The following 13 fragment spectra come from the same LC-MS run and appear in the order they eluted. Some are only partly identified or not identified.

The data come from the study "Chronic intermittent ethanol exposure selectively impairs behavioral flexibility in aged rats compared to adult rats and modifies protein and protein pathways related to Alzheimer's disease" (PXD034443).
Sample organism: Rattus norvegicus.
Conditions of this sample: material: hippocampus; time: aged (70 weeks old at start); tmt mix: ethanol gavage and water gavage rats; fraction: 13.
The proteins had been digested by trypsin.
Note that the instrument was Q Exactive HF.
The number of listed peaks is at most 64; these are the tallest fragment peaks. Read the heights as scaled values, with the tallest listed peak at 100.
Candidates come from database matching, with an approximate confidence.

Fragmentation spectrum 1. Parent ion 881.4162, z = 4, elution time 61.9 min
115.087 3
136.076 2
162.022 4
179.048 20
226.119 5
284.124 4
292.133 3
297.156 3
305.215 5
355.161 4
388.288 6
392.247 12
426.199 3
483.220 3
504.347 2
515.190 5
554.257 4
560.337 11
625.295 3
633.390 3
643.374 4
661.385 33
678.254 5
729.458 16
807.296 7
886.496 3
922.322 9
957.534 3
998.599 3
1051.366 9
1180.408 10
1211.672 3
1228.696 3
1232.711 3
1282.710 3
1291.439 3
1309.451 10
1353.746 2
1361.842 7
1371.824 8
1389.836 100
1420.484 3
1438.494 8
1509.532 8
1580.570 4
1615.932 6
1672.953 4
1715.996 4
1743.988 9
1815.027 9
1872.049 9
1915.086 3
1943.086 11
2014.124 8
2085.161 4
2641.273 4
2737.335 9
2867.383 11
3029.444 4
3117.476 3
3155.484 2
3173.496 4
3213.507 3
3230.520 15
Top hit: no peptide assigned

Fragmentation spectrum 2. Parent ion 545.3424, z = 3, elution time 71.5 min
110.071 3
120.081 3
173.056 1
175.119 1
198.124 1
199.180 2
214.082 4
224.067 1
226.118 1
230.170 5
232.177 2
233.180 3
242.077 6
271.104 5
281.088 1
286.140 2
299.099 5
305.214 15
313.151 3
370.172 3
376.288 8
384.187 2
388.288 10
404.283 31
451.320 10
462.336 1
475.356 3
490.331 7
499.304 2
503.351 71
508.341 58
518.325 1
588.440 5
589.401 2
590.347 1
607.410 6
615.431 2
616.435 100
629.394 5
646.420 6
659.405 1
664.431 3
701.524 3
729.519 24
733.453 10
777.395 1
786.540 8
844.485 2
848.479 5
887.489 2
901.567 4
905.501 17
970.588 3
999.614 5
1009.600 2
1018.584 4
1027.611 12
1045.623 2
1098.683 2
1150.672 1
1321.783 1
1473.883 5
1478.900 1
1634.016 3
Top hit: (tmtpro)-VVLIGDS(-h2o)GVGK(tmtpro)
Assignment confidence: high, 85%
Close rivals: nothing close
Molecular formula: C62[13C]14H130N14[15N]4O20
Monoisotopic mass: 1633.0060 Da
Bond coverage: 10 of 10
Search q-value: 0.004
Fragment matches:
y1	451.320
y2	508.341
y3	607.410
y4	664.431
y5	733.453
y6	848.479
y7	905.501
y8	1018.584
b1	404.283
b2	503.351
b3	616.435
b4	729.519
b5	786.540
b6	901.567
b7	970.588
b8	1027.611
y2-H2O	490.331
y3-H2O	589.401
y4-H2O	646.420
y7-H2O	887.489
b8-H2O	1009.600
a1	376.288
a2	475.356
a3	588.440
a4	701.524
a8	999.614
prec	1634.016
internal-GD	173.056
internal-GDS(-h2o)-H2O	224.067
internal-S(-h2o)GV	226.118
internal-GDS(-h2o)	242.077
internal-IGD	286.140
internal-GDS(-h2o)G	299.099
tag ion	305.214

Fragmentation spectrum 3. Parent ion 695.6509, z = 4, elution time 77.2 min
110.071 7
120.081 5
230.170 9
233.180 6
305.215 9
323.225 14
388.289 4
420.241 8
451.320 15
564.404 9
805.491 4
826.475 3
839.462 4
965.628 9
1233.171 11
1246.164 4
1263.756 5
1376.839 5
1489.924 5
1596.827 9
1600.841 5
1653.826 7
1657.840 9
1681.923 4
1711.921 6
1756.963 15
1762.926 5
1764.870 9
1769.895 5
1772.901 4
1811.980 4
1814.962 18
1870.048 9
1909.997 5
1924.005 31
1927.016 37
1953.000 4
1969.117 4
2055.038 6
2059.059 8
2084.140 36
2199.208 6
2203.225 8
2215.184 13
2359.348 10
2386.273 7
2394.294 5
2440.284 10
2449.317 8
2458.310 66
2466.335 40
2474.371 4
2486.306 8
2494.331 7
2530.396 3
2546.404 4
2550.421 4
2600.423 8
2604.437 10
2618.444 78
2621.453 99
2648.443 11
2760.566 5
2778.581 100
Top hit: (tmtpro)-DLK(tmtpro)PSNLLLNTTC(cam)DLK(tmtpro) + a sodium ion in place of a proton (+21.982 Da) (site open)
Assignment confidence: very low, 25%
Close rivals: (tmtpro)-DLK(tmtpro)PSNLLINTTC(cam)DLK(tmtpro) and a sodium ion in place of a proton (+21.982 Da), position not fixed by the fragments - very low, 15%
Leucine and isoleucine cannot be told apart here.
Fragment matches (first sequence):
y1	451.320
y2	564.404
y13	1814.962
b1	420.241
b3	965.628
b6	1263.756
b7	1376.839
b8	1489.924
tag ion	305.215

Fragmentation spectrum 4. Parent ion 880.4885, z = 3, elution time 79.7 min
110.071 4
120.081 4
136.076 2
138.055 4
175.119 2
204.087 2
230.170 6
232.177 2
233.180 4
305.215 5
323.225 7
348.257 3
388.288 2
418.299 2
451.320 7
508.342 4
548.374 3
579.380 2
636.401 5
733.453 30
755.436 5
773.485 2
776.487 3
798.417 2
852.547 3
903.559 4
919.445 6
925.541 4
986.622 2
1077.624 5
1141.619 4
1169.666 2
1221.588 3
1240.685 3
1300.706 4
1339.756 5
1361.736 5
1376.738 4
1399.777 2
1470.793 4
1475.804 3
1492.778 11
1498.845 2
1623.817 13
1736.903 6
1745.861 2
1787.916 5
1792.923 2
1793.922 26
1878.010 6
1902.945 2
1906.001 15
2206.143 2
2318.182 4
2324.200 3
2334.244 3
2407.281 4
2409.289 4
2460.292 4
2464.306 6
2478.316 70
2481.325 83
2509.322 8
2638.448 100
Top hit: no reliable match

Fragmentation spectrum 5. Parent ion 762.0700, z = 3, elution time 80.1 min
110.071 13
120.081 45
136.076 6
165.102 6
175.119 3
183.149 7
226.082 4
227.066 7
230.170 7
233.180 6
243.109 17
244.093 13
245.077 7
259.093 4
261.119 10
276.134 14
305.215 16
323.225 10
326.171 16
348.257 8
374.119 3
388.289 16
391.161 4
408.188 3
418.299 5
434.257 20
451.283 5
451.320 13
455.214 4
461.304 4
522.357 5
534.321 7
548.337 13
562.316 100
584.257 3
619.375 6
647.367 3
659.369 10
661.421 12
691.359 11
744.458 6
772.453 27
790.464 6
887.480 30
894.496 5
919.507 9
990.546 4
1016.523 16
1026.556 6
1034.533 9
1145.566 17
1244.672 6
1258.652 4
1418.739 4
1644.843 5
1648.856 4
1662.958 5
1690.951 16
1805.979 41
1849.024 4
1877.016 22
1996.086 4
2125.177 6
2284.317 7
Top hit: (tmtpro)-EQPLDEELK(tmtpro)DAFQN
Assignment confidence: very high, 99%
Close rivals: nothing close
Molecular formula: C88[13C]14H160N20[15N]4O34
Monoisotopic mass: 2283.1880 Da
Bond coverage: 12 of 13
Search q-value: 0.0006
Specificity: one end was not made by the enzyme
Fragment matches:
y2	261.119
y3	408.188
y6	1026.556
b1	434.257
b2	562.316
b3	659.369
b4	772.453
b5	887.480
b6	1016.523
b7	1145.566
b8	1258.652
b9	1690.951
b10	1805.979
b11	1877.016
y2-H2O	243.109
y2-NH3	244.093
y3-NH3	391.161
b10-H2O 2+	894.496
a2	534.321
a4	744.458
a9	1662.958
a11	1849.024
internal-DE-H2O	227.066
internal-DE	245.077
internal-EE	259.093
internal-FQ	276.134
internal-PLD	326.171
internal-DEE	374.119
internal-PLDE	455.214
internal-K(tmtpro)D	548.337
internal-PLDEE	584.257
internal-K(tmtpro)DA	619.375
internal-LK(tmtpro)D	661.421
internal-ELK(tmtpro)D	790.464
F immonium	120.081
tag ion	305.215

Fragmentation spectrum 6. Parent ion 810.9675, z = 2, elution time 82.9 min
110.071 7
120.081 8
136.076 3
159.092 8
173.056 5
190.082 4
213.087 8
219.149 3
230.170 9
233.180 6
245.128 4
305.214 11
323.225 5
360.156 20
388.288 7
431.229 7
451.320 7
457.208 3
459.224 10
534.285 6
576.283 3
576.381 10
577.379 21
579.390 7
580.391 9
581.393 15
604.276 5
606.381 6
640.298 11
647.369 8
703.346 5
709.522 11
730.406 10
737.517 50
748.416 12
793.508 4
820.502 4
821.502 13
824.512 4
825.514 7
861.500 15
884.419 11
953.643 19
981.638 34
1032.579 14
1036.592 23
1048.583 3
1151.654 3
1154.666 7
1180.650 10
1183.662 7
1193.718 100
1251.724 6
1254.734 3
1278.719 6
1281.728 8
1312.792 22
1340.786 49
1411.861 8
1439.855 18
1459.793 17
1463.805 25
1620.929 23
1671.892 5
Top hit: (tmtpro)-K(tmtpro)PFPDFVY
Assignment confidence: high, 90%
Close rivals: nothing close
Molecular formula: C68[13C]14H119N11[15N]4O18
Monoisotopic mass: 1619.9209 Da
Bond coverage: 5 of 7
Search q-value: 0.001
Specificity: one end was not made by the enzyme
Fragment matches:
y5	640.298
y7	884.419
b1	737.517
b3	981.638
b5	1193.718
b6	1340.786
b7	1439.855
a1	709.522
a3	953.643
a6	1312.792
a7	1411.861
prec	1620.929
internal-FPD	360.156
internal-PFPD	457.208
internal-PDFV	459.224
internal-PFPDF	604.276
internal-PFPDFV	703.346
F immonium	120.081
Y immonium	136.076
tag ion	305.214

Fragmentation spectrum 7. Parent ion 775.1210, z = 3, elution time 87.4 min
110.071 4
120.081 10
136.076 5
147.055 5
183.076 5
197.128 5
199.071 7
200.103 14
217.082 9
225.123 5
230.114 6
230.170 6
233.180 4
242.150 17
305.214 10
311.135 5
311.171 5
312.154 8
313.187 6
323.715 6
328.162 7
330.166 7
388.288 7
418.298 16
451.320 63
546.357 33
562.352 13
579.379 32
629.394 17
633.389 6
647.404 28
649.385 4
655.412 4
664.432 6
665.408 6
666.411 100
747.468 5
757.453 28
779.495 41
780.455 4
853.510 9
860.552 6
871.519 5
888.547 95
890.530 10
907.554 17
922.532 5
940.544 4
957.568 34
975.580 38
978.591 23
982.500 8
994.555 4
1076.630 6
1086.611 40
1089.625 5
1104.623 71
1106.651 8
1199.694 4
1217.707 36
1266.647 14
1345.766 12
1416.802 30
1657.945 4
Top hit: (tmtpro)-LQTQLSELQAQLSQK(tmtpro)
Assignment confidence: very high, 99%
Close rivals: nothing close
Molecular formula: C89[13C]14H177N23[15N]4O32
Monoisotopic mass: 2322.3404 Da
Bond coverage: 13 of 14
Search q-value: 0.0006
Specificity: one end was not made by the enzyme
Fragment matches:
y1	451.320
y2	579.379
y3	666.411
y4	779.495
y5	907.554
y6	978.591
y7	1106.651
b1	418.298
b2	546.357
b3	647.404
b5	888.547
b6	975.580
b7	1104.623
b8	1217.707
b9	1345.766
b10	1416.802
b12	1657.945
y2-NH3	562.352
y3-NH3	649.385
y5-NH3	890.530
y7-NH3	1089.625
b3-H2O	629.394
b4-H2O	757.453
b5-NH3	871.519
b6-H2O	957.568
b7-H2O	1086.611
b8-H2O	1199.694
a5	860.552
a7	1076.630
internal-SE-H2O	199.071
internal-QA	200.103
internal-SE	217.082
internal-QT	230.114
internal-QL	242.150
internal-LSE-H2O	312.154
internal-LQA	313.187
internal-QAQ	328.162
internal-LSE	330.166
tag ion	305.214

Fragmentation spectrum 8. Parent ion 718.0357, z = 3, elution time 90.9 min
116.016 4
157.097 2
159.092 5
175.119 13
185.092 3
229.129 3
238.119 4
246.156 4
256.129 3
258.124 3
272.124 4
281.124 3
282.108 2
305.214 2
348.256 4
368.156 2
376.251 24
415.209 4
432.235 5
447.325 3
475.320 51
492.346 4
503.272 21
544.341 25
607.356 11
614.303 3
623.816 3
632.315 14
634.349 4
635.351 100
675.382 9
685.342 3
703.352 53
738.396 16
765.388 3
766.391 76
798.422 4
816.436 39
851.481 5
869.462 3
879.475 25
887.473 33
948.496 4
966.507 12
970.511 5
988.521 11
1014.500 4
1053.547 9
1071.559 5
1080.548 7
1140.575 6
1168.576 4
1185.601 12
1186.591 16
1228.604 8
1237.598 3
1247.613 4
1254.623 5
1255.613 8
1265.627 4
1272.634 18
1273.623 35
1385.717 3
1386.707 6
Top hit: (tmtpro)-AVC(cam)MLSN(-nh3)TTAIAEAWAR
Assignment confidence: moderate, 70%
Close rivals: nothing close
Fragment matches:
y1	175.119
y2	246.156
y3	432.235
y4	503.272
y5	632.315
y6	703.352
y7	816.436
y8	887.473
y9	988.521
y11	1186.591
y12	1273.623
y13	1386.707
b1	376.251
b2	475.320
b3	635.351
b4	766.391
b5	879.475
b6	966.507
b9	1265.627
y2-NH3	229.129
y3-NH3	415.209
y5-H2O	614.303
y6-H2O	685.342
y7-H2O	798.422
y8-H2O	869.462
y9-H2O	970.511
y10-H2O	1071.559
y11-H2O	1168.576
y12-H2O	1255.613
b6-H2O	948.496
b9-H2O	1247.613
a1	348.256
a2	447.325
a3	607.356
a4	738.396
a5	851.481
internal-AW	258.124
internal-AEA	272.124
W immonium	159.092
tag ion	305.214

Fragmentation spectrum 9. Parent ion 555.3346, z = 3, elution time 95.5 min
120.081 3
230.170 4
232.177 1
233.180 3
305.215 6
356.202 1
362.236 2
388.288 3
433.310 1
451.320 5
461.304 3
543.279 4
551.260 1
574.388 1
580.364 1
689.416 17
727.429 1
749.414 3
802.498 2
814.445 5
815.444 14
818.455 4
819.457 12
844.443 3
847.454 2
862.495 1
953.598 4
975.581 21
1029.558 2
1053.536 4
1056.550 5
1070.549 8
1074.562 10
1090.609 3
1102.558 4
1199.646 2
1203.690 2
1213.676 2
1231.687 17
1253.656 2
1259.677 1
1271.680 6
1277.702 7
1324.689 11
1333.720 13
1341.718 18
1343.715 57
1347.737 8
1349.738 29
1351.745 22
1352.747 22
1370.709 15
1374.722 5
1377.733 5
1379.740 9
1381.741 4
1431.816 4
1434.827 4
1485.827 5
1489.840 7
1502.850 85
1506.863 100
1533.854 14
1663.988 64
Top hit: (tmtpro)-GVIDLIFEK(tmtpro) + a sodium ion in place of a proton (+21.982 Da) (site open)
Assignment confidence: low, 40%
Close rivals: nothing close
Fragment matches:
y1	451.320
y3	749.414
y4	862.495
y5	975.581
y6	1090.609
y7	1203.690
b1	362.236
b2	461.304
b3	574.388
b4	689.416
b5	802.498
b8	1213.676
a2	433.310
prec	1663.988
F immonium	120.081
tag ion	305.215

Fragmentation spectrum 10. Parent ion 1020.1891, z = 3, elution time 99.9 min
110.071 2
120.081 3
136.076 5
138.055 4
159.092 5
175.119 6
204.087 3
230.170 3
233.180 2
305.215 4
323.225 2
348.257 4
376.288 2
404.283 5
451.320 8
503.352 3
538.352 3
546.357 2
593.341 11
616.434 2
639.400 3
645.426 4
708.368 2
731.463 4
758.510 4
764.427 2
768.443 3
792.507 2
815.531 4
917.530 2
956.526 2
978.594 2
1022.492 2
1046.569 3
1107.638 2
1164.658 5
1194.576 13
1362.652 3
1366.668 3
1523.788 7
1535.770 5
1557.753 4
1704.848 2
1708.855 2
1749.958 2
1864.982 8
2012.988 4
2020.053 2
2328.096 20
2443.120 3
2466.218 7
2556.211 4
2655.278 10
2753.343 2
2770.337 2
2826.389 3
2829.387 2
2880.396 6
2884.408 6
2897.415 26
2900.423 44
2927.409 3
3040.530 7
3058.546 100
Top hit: (tmtpro)-VVLDGEEVQIDILDTAGQEDYAAIR with a sodium ion in place of a proton (+21.982 Da) (unlocalised)
Assignment confidence: high, 90%
Close rivals: nothing close
Fragment matches:
y1	175.119
y5	593.341
y6	708.368
y9	1022.492
y11	1194.576
y14	1535.770
y18	2012.988
y21	2328.096
y22	2443.120
y23	2556.211
y24	2655.278
b1	404.283
b2	503.352
b3	616.434
b4	731.463
b6	917.530
b7	1046.569
b11	1523.788
b13	1749.958
b14	1864.982
b20	2466.218
b16-NH3	2020.053
b23-H2O	2753.343
a1	376.288
prec	3058.546
Y immonium	136.076
tag ion	305.215

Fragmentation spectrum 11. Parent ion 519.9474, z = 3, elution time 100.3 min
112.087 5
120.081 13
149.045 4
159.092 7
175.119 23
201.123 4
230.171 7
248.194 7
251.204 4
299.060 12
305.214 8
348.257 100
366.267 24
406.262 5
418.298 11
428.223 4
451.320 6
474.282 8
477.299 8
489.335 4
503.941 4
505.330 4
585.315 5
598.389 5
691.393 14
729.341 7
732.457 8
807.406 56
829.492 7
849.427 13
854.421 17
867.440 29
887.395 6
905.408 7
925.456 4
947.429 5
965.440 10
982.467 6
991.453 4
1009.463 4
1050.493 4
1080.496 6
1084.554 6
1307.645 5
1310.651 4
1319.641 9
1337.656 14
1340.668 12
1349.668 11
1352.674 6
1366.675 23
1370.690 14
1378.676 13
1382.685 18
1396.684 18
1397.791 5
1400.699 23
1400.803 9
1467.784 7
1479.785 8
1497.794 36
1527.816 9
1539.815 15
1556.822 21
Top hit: (tmtpro)-LASDLLEWIR, carrying a calcium ion in place of two protons (+37.947 Da) at an undetermined site
Assignment confidence: high, 90%
Close rivals: nothing close
Fragment matches:
y1	175.119
y3	474.282
y6	867.440
y7	982.467
b1	418.298
b2	489.335
b4	691.393
b7	1084.554
y6-H2O	849.427
y7-NH3	965.440
R-NH3 immonium	112.087
W immonium	159.092
tag ion	305.214

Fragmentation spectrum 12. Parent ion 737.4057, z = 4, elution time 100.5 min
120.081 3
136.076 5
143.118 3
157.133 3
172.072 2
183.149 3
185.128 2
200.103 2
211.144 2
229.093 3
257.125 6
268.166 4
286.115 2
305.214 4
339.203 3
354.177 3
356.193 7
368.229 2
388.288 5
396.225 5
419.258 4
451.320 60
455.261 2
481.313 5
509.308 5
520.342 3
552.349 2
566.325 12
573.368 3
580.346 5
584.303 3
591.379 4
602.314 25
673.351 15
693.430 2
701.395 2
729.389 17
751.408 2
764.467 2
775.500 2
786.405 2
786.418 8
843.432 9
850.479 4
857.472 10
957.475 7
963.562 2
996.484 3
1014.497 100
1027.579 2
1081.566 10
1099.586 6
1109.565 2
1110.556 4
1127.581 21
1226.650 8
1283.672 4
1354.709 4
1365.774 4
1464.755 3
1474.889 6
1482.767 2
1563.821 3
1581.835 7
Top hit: (tmtpro)-NFYGGNGIVGAQVPLGAGIALAC(triox)K(tmtpro)
Assignment confidence: high, 90%
Close rivals: nothing close
Molecular formula: C119[13C]14H214N30[15N]4O38S
Monoisotopic mass: 2945.5930 Da
Bond coverage: 18 of 23
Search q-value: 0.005
Fragment matches:
y1	451.320
y2	602.314
y3	673.351
y5	857.472
y7	1027.579
y11	1365.774
b1	419.258
b2	566.325
b3	729.389
b4	786.405
b5	843.432
b6	957.475
b7	1014.497
b8	1127.581
b9	1226.650
b10	1283.672
b11	1354.709
b12	1482.767
b13	1581.835
y2-H2O	584.303
b7-H2O	996.484
b8-H2O	1109.565
b8-NH3	1110.556
b12-H2O	1464.755
b13-H2O	1563.821
a3	701.395
a8	1099.586
internal-IA-CO	157.133
internal-GN	172.072
internal-PL-CO	183.149
internal-IA	185.128
internal-AQ	200.103
internal-PL	211.144
internal-GGN	229.093
internal-GAQ	257.125
internal-PLG	268.166
internal-GGNG	286.115
internal-PLGA	339.203
internal-VGAQ	356.193
internal-AQVP	396.225
internal-PLGAGI	509.308
F immonium	120.081
Y immonium	136.076
tag ion	305.214

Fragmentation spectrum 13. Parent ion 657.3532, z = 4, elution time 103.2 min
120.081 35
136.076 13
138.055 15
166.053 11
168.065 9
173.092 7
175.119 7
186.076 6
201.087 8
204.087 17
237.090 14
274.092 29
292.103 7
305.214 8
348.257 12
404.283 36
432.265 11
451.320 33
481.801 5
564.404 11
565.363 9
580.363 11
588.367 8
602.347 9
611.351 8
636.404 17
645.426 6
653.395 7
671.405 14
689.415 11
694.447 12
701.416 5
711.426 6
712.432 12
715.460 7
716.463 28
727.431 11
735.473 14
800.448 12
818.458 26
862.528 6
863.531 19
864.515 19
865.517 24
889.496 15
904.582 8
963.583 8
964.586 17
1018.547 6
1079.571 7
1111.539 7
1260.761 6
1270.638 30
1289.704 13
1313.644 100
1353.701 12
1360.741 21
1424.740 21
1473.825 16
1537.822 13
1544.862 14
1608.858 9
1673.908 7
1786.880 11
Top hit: unidentified